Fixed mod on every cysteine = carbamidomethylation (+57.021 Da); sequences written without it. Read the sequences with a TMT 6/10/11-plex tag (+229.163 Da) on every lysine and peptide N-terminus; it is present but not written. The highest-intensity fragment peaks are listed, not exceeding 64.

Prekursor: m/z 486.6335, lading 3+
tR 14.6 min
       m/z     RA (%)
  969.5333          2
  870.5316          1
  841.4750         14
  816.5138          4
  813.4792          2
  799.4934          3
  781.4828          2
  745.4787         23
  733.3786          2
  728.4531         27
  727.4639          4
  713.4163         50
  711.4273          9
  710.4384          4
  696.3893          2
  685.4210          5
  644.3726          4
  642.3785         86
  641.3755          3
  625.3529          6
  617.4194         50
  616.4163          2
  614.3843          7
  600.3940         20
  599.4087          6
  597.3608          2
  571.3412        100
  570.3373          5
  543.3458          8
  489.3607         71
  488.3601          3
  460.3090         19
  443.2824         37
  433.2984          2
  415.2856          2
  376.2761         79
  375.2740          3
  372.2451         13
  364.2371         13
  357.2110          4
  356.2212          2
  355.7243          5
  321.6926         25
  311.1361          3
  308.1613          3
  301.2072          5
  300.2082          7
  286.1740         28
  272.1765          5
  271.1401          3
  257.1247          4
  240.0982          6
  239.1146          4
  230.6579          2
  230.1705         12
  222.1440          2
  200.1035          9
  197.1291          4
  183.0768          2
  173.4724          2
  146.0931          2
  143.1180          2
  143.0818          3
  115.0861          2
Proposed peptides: {"AAAQAAQQLK": 0.99}
PTMs: only the fixed ones
Formula: C58[13C]8H114N16[15N]2O18
Error: +1.3 ppm
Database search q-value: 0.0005
Source protein: 1,3-beta-glucan synthase (CHLRE_13g574900v5, A0A2K3CZX6)
Order not shown by the fragments: none
Peak assignments: 376.28 [y1], 489.36 [y2], 617.42 [y3], 745.48 [y4], 816.51 [y5], 301.21 [b1], 372.25 [b2], 443.28 [b3], 571.34 [b4], 642.38 [b5], 713.42 [b6], 841.48 [b7], 969.53 [b8], 599.41 [y3-H2O], 600.39 [y3-NH3], 727.46 [y4-H2O], 728.45 [y4-NH3], 799.49 [y5-NH3], 870.53 [y6-NH3], 625.35 [b5-NH3], 696.39 [b6-NH3], 415.29 [a3], 543.35 [a4], 614.38 [a5], 685.42 [a6], 813.48 [a7], 115.09 [internal-AA-CO], 143.08 [internal-AA], 200.10 [internal-AQ], 257.12 [internal-QQ], 271.14 [internal-AAQ], 230.17 [whole tag]

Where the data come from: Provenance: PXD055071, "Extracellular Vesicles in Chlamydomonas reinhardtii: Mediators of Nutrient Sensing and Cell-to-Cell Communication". Organism of origin: Chlamydomonas reinhardtii. The sample: material: extracellular vesicles from culture medium. Enzyme: trypsin. Setup: Orbitrap Fusion, HCD.